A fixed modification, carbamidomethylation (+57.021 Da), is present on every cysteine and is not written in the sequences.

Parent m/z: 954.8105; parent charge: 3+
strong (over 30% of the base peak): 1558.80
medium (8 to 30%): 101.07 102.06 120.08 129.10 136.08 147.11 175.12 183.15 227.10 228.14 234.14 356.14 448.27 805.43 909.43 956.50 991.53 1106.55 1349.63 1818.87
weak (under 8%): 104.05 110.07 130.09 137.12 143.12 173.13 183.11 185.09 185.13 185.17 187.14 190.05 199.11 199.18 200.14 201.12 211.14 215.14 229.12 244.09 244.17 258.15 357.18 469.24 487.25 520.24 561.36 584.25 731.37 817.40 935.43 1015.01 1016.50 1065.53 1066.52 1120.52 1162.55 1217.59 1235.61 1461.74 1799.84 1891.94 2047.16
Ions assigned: 147.11 -> y1 +K; 234.14 -> y2 +S; 448.27 -> y4 +TI; 561.36 -> y5 +I; 805.43 -> y7 +ED; 991.53 -> y9 +SV; 1106.55 -> y10 +D; 1349.63 -> y12 +DQ; 909.43 -> y16²⁺; 229.12 -> b2 +LD; 357.18 -> b3 +Q; 520.24 -> b4 +Y; 129.10 -> y1-H2O; 130.09 -> y1-NH3; 1217.59 -> y11-NH3; 1799.84 -> y16-H2O; 817.40 -> b7-H2O; 201.12 -> a2; 356.14 -> PEE internal; 584.25 -> PEEID internal; 101.07 -> imm(Q); 102.06 -> imm(E); 136.08 -> imm(Y)
Candidate: LDQYLTTPLPEEIDQDSVEDITISK - confident, 99%
Modifications: none
Molecular formula: C125H200N28O48
Mass error: +0.9 ppm
Intensity explained: 40%
Cleavages seen: 12 of 24
Precursor neutral mass: 2861.410 Da

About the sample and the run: The sample was obtained from Gallus gallus. Mitotic chromosome scaffolds isolated from SILAC-labelled cells with SMC2 on or off, mixed, digested and analysed by LC-MS/MS with HCD on an LTQ Orbitrap Velos. Conditions of this sample: material: mitotic chromosome scaffold; silac mix: SMC2 on versus SMC2 off. Protease: trypsin. Data were collected on LTQ Orbitrap Velos.